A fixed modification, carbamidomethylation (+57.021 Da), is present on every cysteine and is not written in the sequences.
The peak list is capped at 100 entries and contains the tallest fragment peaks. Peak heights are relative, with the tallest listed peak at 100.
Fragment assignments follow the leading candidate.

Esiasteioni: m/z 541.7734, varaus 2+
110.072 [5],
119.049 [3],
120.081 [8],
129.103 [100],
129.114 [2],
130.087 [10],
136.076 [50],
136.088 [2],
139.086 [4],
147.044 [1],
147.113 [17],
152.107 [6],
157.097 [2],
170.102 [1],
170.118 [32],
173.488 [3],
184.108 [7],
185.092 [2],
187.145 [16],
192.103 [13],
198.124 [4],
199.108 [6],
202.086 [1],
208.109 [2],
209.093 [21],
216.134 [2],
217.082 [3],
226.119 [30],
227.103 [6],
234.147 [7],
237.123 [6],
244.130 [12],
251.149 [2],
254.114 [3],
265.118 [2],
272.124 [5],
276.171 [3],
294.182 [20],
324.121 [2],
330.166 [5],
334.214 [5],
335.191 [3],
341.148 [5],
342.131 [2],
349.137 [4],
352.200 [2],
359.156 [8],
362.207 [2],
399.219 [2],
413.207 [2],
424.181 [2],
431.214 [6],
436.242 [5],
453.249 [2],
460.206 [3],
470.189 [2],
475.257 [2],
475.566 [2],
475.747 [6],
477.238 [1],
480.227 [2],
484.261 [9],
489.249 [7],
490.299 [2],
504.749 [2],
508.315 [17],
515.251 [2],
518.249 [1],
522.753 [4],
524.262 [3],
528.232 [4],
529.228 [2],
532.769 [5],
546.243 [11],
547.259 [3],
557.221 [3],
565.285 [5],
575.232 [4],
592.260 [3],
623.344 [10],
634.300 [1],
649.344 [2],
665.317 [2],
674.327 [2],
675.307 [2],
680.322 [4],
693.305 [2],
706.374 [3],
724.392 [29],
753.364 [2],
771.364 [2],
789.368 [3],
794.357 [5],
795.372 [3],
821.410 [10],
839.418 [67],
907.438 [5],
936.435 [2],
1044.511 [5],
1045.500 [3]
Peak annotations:
m/z 147.113: y1
m/z 294.182: y2
m/z 508.315: y3
m/z 623.344: y4
m/z 724.392: y5
m/z 839.418: y6
m/z 484.261: y7++
m/z 244.130: b2
m/z 359.156: b3
m/z 460.206: b4
m/z 575.232: b5
m/z 789.368: b6
m/z 936.435: b7
m/z 129.103: y1-H2O
m/z 130.087: y1-NH3
m/z 276.171: y2-H2O
m/z 706.374: y5-H2O
m/z 821.410: y6-H2O
m/z 475.257: y7-H2O++
m/z 475.747: y7-NH3++
m/z 226.119: b2-H2O
m/z 227.103: b2-NH3
m/z 341.148: b3-H2O
m/z 342.131: b3-NH3
m/z 557.221: b5-H2O
m/z 771.364: b6-H2O
m/z 216.134: a2
m/z 532.769: precursor-H2O++
m/z 413.207: int(TDK(hib)-H2O)
m/z 431.214: int(TDK(hib))
m/z 477.238: int(DK(hib)F)
m/z 546.243: int(DTDK(hib))
m/z 120.081: Imm-F
Best candidate: DKDTDK(hib)FK
ID confidence: probable, 90%
Other possibilities: nothing close
Mods: hydroxyisobutyrylation on K6
Precursor error: +2.9 ppm
Explained intensity: 57%
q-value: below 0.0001
Precursor neutral mass: 1081.532 Da
Residues whose order the peaks leave open: none

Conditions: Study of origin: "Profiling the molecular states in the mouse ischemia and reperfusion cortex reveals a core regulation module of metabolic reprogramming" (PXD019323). Origin (species): Mus musculus. Peptides were generated by digestion with trypsin. Mass spectrometer: Q Exactive Plus. Fragmentation method: HCD.